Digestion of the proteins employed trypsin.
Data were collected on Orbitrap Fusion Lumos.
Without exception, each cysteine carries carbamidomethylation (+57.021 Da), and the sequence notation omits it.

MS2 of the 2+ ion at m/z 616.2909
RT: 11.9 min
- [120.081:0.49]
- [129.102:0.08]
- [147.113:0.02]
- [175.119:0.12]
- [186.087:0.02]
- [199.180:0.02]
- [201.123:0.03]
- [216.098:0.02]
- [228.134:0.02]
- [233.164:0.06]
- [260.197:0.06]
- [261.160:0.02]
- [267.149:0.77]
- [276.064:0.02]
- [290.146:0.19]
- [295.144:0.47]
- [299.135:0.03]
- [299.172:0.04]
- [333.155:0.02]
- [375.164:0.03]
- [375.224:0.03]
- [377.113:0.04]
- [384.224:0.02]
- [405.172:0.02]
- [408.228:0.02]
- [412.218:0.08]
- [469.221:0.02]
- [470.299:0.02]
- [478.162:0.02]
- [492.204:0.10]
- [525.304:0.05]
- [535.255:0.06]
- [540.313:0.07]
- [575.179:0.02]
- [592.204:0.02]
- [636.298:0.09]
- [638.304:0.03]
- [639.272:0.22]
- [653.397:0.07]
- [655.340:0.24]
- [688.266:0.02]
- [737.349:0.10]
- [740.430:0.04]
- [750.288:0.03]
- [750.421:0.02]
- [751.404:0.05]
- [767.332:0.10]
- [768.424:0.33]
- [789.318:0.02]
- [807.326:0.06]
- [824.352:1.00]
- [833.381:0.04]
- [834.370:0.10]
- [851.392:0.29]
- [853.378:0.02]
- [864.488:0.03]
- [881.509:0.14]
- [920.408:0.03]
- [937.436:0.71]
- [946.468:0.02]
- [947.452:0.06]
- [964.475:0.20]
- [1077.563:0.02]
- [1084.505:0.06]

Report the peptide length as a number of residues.
10 residues long.

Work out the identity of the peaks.
175.119	y(1)
290.146	y(2)
405.172	y(3)
492.204	y(4)
639.272	y(5)
767.332	y(6)
824.352	y(7)
937.436	y(8)
469.221	y(8)^2
1084.505	y(9)
295.144	b(2)
408.228	b(3)
375.164	y(6)-H2O^2
807.326	y(7)-NH3
920.408	y(8)-NH3
267.149	a(2)
186.087	GQ internal
233.164	FI-CO internal
261.160	FI internal
299.172	IGQ internal
333.155	GQF internal
120.081	imm. F

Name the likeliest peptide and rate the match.
#1 FFIGQFSDDR | 99%

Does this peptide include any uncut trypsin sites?
Zero missed sites.

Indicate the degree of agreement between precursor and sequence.
The m/z should be 616.2907 in theory, so the error is +0.3 ppm.